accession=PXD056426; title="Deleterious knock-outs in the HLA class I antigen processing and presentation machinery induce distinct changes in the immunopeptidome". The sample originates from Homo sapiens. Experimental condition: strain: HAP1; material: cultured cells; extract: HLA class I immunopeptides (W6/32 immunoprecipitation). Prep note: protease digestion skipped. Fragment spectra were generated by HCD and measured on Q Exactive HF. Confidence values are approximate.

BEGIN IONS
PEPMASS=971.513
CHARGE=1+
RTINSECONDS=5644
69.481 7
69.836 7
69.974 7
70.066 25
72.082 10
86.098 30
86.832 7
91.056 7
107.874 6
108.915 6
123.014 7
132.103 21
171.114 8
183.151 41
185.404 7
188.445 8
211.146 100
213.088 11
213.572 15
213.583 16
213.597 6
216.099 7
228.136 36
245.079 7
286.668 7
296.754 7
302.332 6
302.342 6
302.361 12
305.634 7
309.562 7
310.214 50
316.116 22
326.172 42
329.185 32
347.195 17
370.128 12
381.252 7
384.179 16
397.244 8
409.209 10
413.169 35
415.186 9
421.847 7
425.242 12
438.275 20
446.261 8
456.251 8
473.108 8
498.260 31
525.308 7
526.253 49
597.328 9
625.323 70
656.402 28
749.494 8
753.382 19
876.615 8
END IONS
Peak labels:
ion	m/z
P immonium	70.066
V immonium	72.082
L/I immonium	86.098
y1+	132.103
internal PLV	310.214
b3+	316.116
internal DPL	326.172
y3-H2O+	329.185
y3+	347.195
b4+	413.169
internal DPLV	425.242
internal PLVQ	438.275
y4+	446.261
a5+	498.260
internal PLVQS	525.308
b5+	526.253
a6+	597.328
b6+	625.323
y6+	656.402
b7+	753.382
ID: AEDPLVQSL
Confidence: almost certain, 99%
Modifications: none
Chemical formula: C42H70N10O16
Backbone bonds with an ion: 6 of 8
Observed mass: 970.506 Da
Stretches of unproven order: A1-D3